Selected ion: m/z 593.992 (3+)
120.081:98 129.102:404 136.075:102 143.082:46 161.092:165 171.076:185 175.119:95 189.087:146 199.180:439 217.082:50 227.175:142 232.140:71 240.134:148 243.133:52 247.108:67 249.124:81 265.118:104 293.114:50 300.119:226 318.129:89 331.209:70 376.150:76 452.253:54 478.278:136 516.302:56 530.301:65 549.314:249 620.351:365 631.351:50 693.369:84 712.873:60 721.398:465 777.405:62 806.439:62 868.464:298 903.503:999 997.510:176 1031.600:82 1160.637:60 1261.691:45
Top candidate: LLEYTEKPLYQNLR (secure)
Elemental formula: C82H130N20O24 | Calculated mass: 1778.9567 Da | Protein match: Serine/threonine-protein kinase VRK1 (Vrk1, Q80X41) | Species: Mus musculus | Neutral mass: 1778.954 Da | Residues the ladder does not order: Q11-L13
Assigned peaks: 136.075 [immonium Y] | 175.119 [y1] | 199.180 [a2] | 227.175 [b2] | 452.253 [y7^2] | 516.302 [y8^2] | 530.301 [y4] | 631.351 [y10^2] | 693.369 [y5] | 712.873 [y11^2] | 777.405 [y12^2] | 806.439 [y6] | 903.503 [y7] | 1031.600 [y8] | 1160.637 [y9] | 1261.691 [y10]
Probably co-isolated: TSEFTAAFVGR (2+, m/z 593.30): 189.087 [b2] | 232.140 [y2] | 318.129 [b3] | 331.209 [y3] | 478.278 [y4] | 549.314 [y5] | 620.351 [y6] | 721.398 [y7] | 868.464 [y8] | 997.510 [y9]

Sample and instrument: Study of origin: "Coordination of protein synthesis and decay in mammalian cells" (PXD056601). Sample from Mus musculus. Digestion protease: trypsin. Instrument used: Orbitrap Exploris 480. Fragmentation used: HCD.